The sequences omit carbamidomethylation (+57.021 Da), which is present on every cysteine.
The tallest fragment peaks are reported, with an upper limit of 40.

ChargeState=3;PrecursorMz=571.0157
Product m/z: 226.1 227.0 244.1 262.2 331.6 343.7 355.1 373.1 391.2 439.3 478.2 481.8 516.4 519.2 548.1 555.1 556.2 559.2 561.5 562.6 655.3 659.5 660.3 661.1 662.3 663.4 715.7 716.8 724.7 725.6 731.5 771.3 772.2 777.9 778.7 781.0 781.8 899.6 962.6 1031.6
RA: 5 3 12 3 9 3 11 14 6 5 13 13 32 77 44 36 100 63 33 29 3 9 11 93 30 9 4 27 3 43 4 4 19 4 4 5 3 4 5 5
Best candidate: EK[Label:2H(4)]EPEK[Label:2H(4)]PAK[Label:2H(4)]PLTAEK[Label:2H(4)] (near certain)
Modified residues: a SILAC label on K2, a SILAC label on K6, a SILAC label on K9 and a SILAC label on K15; Precursor mass error: -0.1 ppm; Explained intensity: 40%; Bonds covered: 6 of 14; Source protein: Stromal membrane-associated protein 1 (SMAP1, Q8IYB5); Location: 178-192; Taxon: Homo sapiens; Stretches of unproven order: E1-K2, P4-E5, P7-K9, P10-E14
Identified fragments: [(244.1, "b2-H2O+"), (331.6, "y6++"), (373.1, "b3-H2O+"), (391.2, "b3+"), (478.2, "b13+++ or y13-H2O+++"), (481.8, "y9++"), (516.4, "b9-H2O++"), (548.1, "y10++"), (661.1, "y12++"), (725.6, "y13++"), (731.5, "b6-H2O+"), (772.2, "b14-H2O++"), (781.0, "b14++"), (899.6, "b8-H2O+"), (962.6, "y9+"), (1031.6, "b9-H2O+")]

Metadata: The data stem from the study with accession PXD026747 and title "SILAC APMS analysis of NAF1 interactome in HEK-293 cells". Sample origin: Homo sapiens. Sample conditions: strain: Flp-In T-REx 293; material: cells; time: 3 h induction. The protease used was trypsin. The instrument used was LTQ Orbitrap Elite. The fragment scans are low resolution (about ±0.5 m/z).